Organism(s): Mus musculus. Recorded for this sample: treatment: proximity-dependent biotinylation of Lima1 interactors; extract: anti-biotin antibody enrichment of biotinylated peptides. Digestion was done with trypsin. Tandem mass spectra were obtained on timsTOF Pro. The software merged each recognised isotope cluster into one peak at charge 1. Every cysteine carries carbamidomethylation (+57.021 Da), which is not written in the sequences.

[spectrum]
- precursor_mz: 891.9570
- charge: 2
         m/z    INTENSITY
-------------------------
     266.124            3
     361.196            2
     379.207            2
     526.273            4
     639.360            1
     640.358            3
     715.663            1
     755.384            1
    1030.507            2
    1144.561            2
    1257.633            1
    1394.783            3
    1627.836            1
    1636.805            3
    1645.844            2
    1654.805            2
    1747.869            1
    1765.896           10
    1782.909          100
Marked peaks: y5 = 640.358; y6 +D = 755.384; y8 +FQ = 1030.507; y9 +N = 1144.561; y10 +I = 1257.633; y13 +QLF = 1645.844; b2 +HQ = 266.124; b3 +L = 379.207; b4 +F = 526.273; b5 +I = 639.360; b13 = 1636.805; y13-H2O = 1627.836; b3-H2O = 361.196; parent = 1782.909
Leading candidate: HQLFINFQDLGWHK
Confidence: 99%
Modified residues: none; Bond coverage: 9 of 13; Protein match: Growth/differentiation factor 3 (Gdf3, Q07104); Residues: 269-282; Observed mass: 1781.899 Da